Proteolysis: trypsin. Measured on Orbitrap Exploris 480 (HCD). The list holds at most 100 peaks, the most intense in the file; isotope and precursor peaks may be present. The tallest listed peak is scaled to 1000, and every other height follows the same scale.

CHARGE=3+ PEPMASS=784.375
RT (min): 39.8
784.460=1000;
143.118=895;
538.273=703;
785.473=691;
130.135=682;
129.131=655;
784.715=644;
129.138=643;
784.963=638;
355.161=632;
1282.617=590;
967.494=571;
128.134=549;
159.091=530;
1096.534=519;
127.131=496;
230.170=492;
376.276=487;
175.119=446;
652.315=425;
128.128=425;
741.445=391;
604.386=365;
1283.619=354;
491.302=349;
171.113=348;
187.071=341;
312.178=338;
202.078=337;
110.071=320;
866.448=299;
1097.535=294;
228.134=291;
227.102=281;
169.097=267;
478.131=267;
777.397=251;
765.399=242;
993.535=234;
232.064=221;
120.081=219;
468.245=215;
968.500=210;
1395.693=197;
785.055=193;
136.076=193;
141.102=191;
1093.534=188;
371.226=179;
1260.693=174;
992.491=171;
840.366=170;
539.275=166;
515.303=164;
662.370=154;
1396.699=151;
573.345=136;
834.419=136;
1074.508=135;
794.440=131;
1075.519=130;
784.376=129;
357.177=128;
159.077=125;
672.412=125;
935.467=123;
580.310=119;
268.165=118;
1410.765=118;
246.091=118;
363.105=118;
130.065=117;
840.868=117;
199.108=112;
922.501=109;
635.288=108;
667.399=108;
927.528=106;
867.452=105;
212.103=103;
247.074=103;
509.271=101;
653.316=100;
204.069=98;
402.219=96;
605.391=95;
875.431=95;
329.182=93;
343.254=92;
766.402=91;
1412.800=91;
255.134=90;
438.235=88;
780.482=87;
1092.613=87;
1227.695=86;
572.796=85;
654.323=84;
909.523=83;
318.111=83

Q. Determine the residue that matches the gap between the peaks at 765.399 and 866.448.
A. The separation is 101.049, consistent with threonine (T) at residue mass 101.048.

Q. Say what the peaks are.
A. y_1 +R (175.119); y_2 +H (312.178); y_4 +PE (538.273); y_5 +N (652.315); y_6 +L (765.399); y_7 +T (866.448); y_8 +T (967.494); y_9 +E (1096.534); y_10 +W (1282.617); y_11 +L (1395.693); y_14 2+ +PEQ (875.431); b_2 +GL (171.113); b_3 +G (228.134); b_4 +E (357.177); y_5-NH3 (635.288); a_2 (143.118); a_4 (329.182); prec 3+ (784.376); int GEM (318.111); int PEQ (355.161); int PEQL (468.245); int PEQLW (654.323); imm. H (110.071); imm. W (159.091); tag reporter (127.131); tag reporter (128.128); tag reporter (128.134); tag reporter (129.131); tag reporter (129.138); tag reporter (130.135); y_4 M+1 (539.275); y_5 M+1 (653.316); y_6 M+1 (766.402); y_7 M+1 (867.452); y_8 M+1 (968.500); y_9 M+1 (1097.535); y_10 M+1 (1283.619); y_11 M+1 (1396.699)

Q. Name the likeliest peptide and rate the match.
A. {"GLGEMNPEQLWETTLNPEHR": "99%"}

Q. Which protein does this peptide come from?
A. DNA gyrase subunit B (gyrB, A0A3G5Z5C6, Chryseobacterium indologenes), residues 582 to 601 (not unique: other genes encoding it, 1).

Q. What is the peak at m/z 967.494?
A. It is y_8 at m/z 967.494: the last 8 residues (TTLNPEHR), charge 1+.